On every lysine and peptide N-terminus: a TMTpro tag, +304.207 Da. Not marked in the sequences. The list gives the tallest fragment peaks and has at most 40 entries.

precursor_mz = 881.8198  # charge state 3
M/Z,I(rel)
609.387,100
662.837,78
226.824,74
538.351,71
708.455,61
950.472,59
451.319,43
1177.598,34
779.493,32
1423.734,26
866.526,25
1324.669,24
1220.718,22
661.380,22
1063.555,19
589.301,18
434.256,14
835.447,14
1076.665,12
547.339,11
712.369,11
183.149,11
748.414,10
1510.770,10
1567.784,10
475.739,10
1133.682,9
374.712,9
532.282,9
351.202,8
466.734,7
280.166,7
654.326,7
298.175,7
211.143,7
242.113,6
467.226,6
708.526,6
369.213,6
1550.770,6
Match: ELNSSDLNFVSGPLSAVASK (near certain)
Chemical formula: C104[13C]14H193N25[15N]4O38
Error: -1.4 ppm
Backbone bonds with an ion: 18 of 19
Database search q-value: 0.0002
Species: Bdellovibrio bacteriovorus
Measured neutral mass: 2642.438 Da
Order not fixed by the main ion series: P13-L14
Fragment assignments:
451.32	y1
538.35	y2
609.39	y3
708.46	y4
779.49	y5
866.53	y6
1076.67	y8
1133.68	y9
1220.72	y10
434.26	b1
547.34	b2
661.38	b3
748.41	b4
835.45	b5
950.47	b6
1063.56	b7
1177.60	b8
1324.67	b9
1423.73	b10
1510.77	b11
1567.78	b12
1550.77	b12-NH3
183.15	internal PL-CO
211.14	internal PL
242.11	internal SGP
280.17	internal PLS-H2O
298.18	internal PLS
369.21	internal PLSA

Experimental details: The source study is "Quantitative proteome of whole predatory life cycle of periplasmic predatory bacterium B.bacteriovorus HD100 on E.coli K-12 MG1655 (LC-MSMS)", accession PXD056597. Sample species: Bdellovibrio bacteriovorus HD100. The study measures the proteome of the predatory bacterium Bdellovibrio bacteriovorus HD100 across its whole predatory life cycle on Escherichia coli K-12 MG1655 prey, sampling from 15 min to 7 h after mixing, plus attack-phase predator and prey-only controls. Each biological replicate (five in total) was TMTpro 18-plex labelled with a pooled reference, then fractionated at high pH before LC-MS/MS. Conditions of this sample: strain: HD100 and K-12 MG1655; material: cell pellet; genotype: wild type; medium: Ca/HEPES buffer. The peptides result from digestion with trypsin. The mass spectrometer was Orbitrap Fusion Lumos.